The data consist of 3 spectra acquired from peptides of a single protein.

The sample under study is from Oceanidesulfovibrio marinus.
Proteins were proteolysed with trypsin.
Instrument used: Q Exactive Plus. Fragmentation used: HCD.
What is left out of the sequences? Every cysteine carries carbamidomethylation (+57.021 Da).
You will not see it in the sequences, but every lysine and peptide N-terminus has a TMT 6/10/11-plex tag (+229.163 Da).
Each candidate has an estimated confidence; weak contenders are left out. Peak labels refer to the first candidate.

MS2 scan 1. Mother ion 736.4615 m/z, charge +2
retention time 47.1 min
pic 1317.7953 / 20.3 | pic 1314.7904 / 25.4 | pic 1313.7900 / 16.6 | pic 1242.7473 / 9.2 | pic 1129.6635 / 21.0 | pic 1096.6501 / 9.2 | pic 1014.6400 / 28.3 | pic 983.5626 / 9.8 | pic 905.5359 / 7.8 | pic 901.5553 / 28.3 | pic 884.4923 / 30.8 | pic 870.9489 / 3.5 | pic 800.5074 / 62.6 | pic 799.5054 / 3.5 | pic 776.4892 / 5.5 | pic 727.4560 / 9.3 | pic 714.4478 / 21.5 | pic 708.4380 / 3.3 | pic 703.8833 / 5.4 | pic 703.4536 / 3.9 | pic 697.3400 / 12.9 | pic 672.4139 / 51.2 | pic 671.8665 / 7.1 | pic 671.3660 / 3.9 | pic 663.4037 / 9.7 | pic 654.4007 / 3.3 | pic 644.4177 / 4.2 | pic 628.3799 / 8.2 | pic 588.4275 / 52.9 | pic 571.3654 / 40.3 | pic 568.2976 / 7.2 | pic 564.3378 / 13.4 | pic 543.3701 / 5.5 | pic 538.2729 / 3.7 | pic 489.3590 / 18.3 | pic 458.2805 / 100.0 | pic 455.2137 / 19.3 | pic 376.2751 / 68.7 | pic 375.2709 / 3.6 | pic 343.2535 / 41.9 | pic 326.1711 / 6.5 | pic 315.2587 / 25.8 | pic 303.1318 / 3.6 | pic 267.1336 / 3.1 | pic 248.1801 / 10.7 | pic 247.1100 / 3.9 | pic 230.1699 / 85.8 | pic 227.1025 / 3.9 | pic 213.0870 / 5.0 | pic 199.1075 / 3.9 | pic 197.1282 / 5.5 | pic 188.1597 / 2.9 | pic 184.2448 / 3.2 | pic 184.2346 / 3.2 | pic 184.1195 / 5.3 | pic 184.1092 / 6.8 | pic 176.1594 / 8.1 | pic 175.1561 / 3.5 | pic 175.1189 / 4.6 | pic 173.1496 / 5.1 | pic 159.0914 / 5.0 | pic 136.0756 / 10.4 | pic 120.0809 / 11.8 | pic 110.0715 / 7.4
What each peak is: y1 +K 376.28, y2 +L 489.36, y3 +V 588.43, y4 +D 703.45, y5 +P 800.51, y6 +T 901.56, y7 +I 1014.64, y8 +D 1129.66, b1 +I 343.25, b2 +D 458.28, b3 +I 571.37, b4 +T 672.41, b6 +PD 884.49, b7 +V 983.56, b8 +L 1096.65, b4-H2O 654.40, a1 315.26, a3 543.37, a4 644.42, parent-H2O++ 727.46, internal-TP 199.11, internal-PD 213.09, whole tag 230.17
Match: IDITPDVLK
Estimated confidence: 99%
Other possibilities: none close

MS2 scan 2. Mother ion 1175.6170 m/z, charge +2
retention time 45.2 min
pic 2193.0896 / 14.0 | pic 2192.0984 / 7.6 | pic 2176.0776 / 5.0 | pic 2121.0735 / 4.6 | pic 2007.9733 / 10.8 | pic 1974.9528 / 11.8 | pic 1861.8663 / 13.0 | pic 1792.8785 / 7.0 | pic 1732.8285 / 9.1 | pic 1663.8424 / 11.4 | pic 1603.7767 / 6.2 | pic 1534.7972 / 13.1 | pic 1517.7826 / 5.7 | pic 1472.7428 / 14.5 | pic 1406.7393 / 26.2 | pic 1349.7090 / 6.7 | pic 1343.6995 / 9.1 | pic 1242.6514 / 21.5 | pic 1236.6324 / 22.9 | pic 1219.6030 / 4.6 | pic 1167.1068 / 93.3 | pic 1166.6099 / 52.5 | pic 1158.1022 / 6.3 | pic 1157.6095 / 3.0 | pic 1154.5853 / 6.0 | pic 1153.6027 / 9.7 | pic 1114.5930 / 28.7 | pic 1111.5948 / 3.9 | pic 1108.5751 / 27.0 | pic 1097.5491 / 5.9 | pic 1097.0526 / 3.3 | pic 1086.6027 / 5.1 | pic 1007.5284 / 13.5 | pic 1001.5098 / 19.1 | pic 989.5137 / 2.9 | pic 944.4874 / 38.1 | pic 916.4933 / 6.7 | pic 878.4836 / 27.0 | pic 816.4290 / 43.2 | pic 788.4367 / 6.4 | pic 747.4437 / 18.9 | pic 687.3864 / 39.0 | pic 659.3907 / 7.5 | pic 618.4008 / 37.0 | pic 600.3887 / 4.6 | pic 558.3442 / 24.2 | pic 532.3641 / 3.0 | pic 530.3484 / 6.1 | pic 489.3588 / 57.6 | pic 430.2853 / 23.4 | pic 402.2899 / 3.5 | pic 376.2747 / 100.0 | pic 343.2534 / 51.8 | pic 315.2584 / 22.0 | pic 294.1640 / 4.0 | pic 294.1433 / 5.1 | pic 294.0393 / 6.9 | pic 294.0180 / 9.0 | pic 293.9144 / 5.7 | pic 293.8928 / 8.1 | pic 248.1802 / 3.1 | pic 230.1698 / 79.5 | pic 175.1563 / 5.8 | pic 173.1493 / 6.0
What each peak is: y1 +K 376.27, y2 +L 489.36, y3 +E 618.40, y4 +E 747.44, y5 +M 878.48, y6 +E 1007.53, y7 +T 1108.58, y8 +Q 1236.63, y9 +L 1349.71, y10 +G 1406.74, y11 +Q 1534.80, y12 +E 1663.84, y13 +E 1792.88, y15 +SQ 2007.97, b1 +L 343.25, b2 +S 430.29, b3 +Q 558.34, b4 +E 687.39, b5 +E 816.43, b6 +Q 944.49, b7 +G 1001.51, b8 +L 1114.59, b9 +Q 1242.65, b10 +T 1343.70, b11 +E 1472.74, b12 +M 1603.78, b13 +E 1732.83, b14 +E 1861.87, b15 +L 1974.95, y3-H2O 600.39, y6-H2O 989.51, y8-NH3 1219.60, y11-NH3 1517.78, a1 315.26, a2 402.29, a3 530.35, a4 659.39, a5 788.44, a6 916.49, a8 1086.60, parent-H2O++ 1166.61, parent-NH3++ 1167.11, whole tag 230.17
Match: LSQEEQGLQTEMEELK
Estimated confidence: 99%
Other possibilities: none close

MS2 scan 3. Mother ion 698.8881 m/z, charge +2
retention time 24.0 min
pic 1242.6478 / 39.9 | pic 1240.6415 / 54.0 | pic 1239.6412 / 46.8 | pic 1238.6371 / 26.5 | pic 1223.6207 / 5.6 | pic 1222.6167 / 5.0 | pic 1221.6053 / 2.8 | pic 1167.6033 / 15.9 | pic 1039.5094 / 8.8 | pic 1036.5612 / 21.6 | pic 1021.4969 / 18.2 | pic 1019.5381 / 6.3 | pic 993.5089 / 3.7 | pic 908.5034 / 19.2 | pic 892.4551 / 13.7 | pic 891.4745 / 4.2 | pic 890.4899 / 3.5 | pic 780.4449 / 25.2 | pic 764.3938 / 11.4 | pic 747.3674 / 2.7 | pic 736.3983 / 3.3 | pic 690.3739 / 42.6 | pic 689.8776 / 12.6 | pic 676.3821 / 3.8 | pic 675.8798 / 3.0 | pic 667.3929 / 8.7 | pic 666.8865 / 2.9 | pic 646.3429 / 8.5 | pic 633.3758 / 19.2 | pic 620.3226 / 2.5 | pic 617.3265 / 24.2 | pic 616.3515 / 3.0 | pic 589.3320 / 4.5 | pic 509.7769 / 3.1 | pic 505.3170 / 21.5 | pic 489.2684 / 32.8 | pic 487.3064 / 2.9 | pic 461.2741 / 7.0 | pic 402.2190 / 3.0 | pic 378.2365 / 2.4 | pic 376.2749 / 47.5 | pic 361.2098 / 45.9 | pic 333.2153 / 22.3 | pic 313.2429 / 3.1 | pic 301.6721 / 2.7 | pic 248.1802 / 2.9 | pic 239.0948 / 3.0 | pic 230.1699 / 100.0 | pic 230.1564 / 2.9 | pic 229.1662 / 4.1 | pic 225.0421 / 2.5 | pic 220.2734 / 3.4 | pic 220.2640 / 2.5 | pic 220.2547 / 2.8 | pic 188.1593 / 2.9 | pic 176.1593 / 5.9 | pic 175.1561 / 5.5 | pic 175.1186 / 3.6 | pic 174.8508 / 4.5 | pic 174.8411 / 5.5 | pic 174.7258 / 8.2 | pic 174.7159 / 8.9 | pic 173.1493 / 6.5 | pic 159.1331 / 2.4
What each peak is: y1 +K 376.27, y2 +E 505.32, y3 +Q 633.38, y4 +F 780.44, y5 +Q 908.50, y6 +Q 1036.56, b1 +M 361.21, b2 +Q 489.27, b3 +Q 617.33, b4 +F 764.39, b5 +Q 892.46, b6 +E 1021.50, y2-H2O 487.31, y3-NH3 616.35, y5-H2O 890.49, y5-NH3 891.47, y6-NH3 1019.54, y6-H2O++ 509.78, b4-NH3 747.37, a1 333.22, a2 461.27, a3 589.33, a4 736.40, parent-H2O++ 689.88, parent-NH3++ 690.37, whole tag 230.17
Match: MQQFQEK
Estimated confidence: 99%
Other possibilities: none close

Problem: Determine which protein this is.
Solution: OmpH family outer membrane protein (DQK91_20255, A0A6P1ZAS1).

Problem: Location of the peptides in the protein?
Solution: LSQEEQGLQTEMEELK (58-73), MQQFQEK (102-108), IDITPDVLK (155-163).

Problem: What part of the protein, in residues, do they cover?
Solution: covered=32; length=169 residues; coverage=19%